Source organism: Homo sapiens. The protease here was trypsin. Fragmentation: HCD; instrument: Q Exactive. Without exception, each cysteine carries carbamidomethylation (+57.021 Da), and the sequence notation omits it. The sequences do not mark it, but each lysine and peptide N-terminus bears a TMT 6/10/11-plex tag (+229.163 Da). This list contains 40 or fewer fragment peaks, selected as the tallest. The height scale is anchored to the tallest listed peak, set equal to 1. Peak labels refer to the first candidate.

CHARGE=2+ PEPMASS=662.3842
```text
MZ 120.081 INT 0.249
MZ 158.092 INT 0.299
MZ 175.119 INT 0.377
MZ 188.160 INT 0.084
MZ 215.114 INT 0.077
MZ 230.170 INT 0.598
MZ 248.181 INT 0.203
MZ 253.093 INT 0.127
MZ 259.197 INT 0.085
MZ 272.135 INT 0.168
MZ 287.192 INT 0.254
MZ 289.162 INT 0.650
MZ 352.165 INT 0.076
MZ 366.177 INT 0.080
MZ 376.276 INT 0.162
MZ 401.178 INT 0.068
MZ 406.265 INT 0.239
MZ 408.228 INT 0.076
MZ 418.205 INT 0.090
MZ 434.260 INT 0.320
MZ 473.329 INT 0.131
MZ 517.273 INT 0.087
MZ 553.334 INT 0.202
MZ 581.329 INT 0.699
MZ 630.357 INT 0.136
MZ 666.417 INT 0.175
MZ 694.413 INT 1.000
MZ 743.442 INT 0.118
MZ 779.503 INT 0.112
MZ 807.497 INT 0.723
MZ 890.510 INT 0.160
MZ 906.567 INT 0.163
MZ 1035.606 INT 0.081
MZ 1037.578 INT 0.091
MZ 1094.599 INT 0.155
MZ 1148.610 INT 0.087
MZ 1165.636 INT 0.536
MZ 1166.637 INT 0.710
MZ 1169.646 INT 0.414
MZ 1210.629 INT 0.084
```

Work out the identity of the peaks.
y1 175.119
y3 289.162
y4 418.205
y5 517.273
y6 630.357
y7 743.442
y8 890.510
y9 1037.578
b1 287.192
b2 434.260
b3 581.329
b4 694.413
b5 807.497
b6 906.567
b7 1035.606
y1-NH3 158.092
y2-NH3 215.114
y3-NH3 272.135
y4-NH3 401.178
a1 259.197
a2 406.265
a3 553.334
a4 666.417
a5 779.503
internal FFL 408.228
immonium F 120.081
cleaved tag 230.170

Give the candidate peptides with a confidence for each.
GFFLLVEGGR
Reliability: 0.99
Also possible: -

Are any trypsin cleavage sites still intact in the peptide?
No missed cleavages.

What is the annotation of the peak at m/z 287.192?
Ion: b1. m/z: 287.192. Corresponds to the first residue (G), charge 1+.

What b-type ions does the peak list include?
b1, b2, b3, b4, b5, b6 and b7.

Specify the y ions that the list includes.
y1, y3, y4, y5, y6, y7, y8 and y9.